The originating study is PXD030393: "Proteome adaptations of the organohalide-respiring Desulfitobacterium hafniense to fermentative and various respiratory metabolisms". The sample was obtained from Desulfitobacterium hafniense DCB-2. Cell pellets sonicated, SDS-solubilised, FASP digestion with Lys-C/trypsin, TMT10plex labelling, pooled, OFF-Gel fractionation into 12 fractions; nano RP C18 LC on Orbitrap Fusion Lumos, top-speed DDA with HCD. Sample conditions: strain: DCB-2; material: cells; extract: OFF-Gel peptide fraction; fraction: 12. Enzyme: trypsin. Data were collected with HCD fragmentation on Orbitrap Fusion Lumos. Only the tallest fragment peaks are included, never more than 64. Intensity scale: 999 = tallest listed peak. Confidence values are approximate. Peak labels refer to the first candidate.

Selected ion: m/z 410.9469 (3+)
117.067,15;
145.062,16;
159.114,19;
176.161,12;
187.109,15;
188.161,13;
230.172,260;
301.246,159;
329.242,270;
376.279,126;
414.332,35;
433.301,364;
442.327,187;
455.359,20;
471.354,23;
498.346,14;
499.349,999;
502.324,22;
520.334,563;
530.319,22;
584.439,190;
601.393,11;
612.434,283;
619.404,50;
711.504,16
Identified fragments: y1 +K[TMT6plex] (376.279), y2 +G (433.301), y3 +S (520.334), y4 +V (619.404), b1 +[TMT6plex]-V (329.242), b2 +I (442.327), b3 +G (499.349), b4 +I (612.434), b5 +V (711.504), y3-H2O (502.324), y4-H2O (601.393), a1 (301.246), a2 (414.332), a3 (471.354), a4 (584.439), int(SG-CO) (117.067), int(SG) (145.062), int(VS-CO) (159.114), int(VS) (187.109), whole tag (230.172)
Putative peptide: [TMT6plex]-VIGIVSGK[TMT6plex]
Estimated confidence: near certain
Mass error: +6.1 ppm; Intensity explained: 98%; Bond coverage: 7 of 7; Organism: Desulfitobacterium hafniense; Measured neutral mass: 1229.819 Da; Residues whose order the peaks leave open: none